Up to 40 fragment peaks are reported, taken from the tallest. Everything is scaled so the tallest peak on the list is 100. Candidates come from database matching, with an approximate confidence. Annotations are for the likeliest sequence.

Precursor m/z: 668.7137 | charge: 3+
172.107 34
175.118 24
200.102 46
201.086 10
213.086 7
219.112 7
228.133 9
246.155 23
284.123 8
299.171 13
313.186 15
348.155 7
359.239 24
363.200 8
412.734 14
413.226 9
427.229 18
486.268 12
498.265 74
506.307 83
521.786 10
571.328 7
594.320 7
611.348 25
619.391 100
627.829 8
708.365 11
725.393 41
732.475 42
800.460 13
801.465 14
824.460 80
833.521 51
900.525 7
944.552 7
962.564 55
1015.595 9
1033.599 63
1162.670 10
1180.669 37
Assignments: 172.107 (a(2)); 175.118 (y(1)); 200.102 (b(2)); 201.086 (AE internal); 219.112 (FA internal); 228.133 (LN internal); 246.155 (y(2)); 299.171 (ALN internal); 313.186 (b(3)); 348.155 (FAE internal); 359.239 (y(3)); 427.229 (b(4)); 498.265 (b(5)); 506.307 (y(4)); 594.320 (b(6)-17); 611.348 (b(6)); 619.391 (y(5)); 708.365 (b(7)-17); 725.393 (b(7)); 732.475 (y(6)); 824.460 (b(8)); 833.521 (y(7)); 944.552 (y(8)-18); 962.564 (y(8)); 1015.595 (y(9)-18); 1033.599 (y(9)); 1180.669 (y(10))
First choice: [Carbamidomethyl]-AALNALNVFAETLLFLAR [55%] or something unlisted [45%]

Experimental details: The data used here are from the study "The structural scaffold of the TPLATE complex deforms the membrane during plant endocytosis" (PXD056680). The specimen is from Arabidopsis thaliana. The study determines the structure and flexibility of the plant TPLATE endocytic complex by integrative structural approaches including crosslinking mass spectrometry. The protease here was trypsin.